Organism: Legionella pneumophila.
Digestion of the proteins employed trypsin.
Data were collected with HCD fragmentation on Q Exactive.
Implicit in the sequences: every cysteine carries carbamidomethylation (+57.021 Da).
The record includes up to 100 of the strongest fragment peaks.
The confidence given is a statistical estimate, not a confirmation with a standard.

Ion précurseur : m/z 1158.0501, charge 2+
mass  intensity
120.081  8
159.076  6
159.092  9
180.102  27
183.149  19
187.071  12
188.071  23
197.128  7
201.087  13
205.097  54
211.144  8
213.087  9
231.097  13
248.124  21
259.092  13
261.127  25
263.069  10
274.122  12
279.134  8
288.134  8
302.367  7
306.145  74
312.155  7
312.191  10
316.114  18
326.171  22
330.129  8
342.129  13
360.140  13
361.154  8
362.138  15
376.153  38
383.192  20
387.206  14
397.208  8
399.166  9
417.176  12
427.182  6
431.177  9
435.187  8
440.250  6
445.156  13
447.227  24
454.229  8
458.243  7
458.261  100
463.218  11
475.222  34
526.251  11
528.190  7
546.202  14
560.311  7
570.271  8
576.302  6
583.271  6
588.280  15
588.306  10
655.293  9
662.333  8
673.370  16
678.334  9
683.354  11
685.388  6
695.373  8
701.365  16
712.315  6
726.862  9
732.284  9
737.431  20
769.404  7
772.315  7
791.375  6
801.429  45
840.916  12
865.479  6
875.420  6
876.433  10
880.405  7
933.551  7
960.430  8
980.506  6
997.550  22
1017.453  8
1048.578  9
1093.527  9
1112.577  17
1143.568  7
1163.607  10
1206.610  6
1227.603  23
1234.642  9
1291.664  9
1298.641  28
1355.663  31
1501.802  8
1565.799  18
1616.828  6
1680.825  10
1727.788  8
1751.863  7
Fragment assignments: 205.097 = y1 +W | 306.145 = y2 +T | 435.187 = y3 +E | 960.430 = y8 | 1017.453 = y9 +G | 1727.788 = y16 | 261.127 = b2 +IM(ox) | 376.153 = b3 +D | 475.222 = b4 +V | 588.306 = b5 +L | 801.429 = b7 +GR | 997.550 = b9 +PV | 1112.577 = b10 +D | 1227.603 = b11 +D | 1298.641 = b12 +A | 1355.663 = b13 +G | 678.334 = b13^2+ | 726.862 = b14^2+ +P | 1565.799 = b15 +I | 1680.825 = b16 +D | 840.916 = b16^2+ | 1751.863 = b17 +A | 876.433 = b17^2+ | 288.134 = y2-18 | 417.176 = y3-18 | 732.284 = y6-18 | 197.128 = b2-64 | 312.155 = b3-64 | 737.431 = b7-64 | 933.551 = b9-64 | 1048.578 = b10-64 | 1163.607 = b11-64 | 1234.642 = b12-64 | 1291.664 = b13-64 | 1501.802 = b15-64 | 1616.828 = b16-64 | 447.227 = a4 | 560.311 = a5 | 316.114 = internal-DAE | 326.171 = internal-PID | 330.129 = internal-VDD | 342.129 = internal-EET-18 | 360.140 = internal-EET | 362.138 = internal-M(ox)DV | 383.192 = internal-GPID | 397.208 = internal-PIDA | 427.182 = internal-PVDD | 431.177 = internal-AEET | 445.156 = internal-DAEE | 526.251 = internal-PIDAE | 655.293 = internal-PIDAEE | 159.092 = imm(W)
Proposed sequence: IM(ox)DVLGRPVDDAGPIDAEETW
P(correct): 99%
PTMs: oxidation on M2 | Molecular formula: C100H155N25O36S | Calculated mass: 2314.0787 Da | Mass error: +3.0 ppm | Protein: ATP synthase subunit beta (atpD, Q5ZRA1) | Location: 86-106 | Protein's organism: Legionella pneumophila | Order taken from the database: I1-M2, G6-R7, P8-V9